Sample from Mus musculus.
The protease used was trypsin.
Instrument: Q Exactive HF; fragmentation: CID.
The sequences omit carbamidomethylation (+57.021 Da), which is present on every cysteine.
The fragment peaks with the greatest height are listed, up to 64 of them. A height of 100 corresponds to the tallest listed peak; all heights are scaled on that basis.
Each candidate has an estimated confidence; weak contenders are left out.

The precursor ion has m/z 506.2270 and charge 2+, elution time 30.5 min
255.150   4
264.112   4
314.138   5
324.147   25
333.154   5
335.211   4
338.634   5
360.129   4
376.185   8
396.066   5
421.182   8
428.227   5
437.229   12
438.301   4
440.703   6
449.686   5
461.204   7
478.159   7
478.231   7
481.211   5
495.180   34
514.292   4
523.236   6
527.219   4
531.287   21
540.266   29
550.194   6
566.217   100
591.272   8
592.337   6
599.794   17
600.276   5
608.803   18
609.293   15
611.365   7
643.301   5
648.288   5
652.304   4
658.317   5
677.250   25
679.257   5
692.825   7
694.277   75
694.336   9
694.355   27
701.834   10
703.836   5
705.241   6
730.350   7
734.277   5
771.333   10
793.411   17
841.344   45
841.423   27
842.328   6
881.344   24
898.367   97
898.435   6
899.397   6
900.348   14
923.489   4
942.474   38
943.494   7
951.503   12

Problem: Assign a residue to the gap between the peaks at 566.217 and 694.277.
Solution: The residue mass of glutamine (Q) is 128.059, which matches the gap of 128.060.

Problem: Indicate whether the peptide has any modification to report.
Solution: No, there is none to report.

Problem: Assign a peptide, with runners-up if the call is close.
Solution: IGFQACCR, 99%

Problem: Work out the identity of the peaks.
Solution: {"GFQ internal": 333.154, "b4-18": 428.227, "y7^2": 449.686, "y3-17": 478.159, "y3": 495.180, "y4": 566.217, "y5-17": 677.250, "y5": 694.277, "y6": 841.344, "y7-17": 881.344, "y7": 898.367}

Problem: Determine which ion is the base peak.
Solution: The peak at m/z 566.217 belongs to y4, i.e. the last 4 residues (ACCR), charge 1+.

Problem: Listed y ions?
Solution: y3, y4, y5, y6 and y7.

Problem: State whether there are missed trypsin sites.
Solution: Zero missed sites.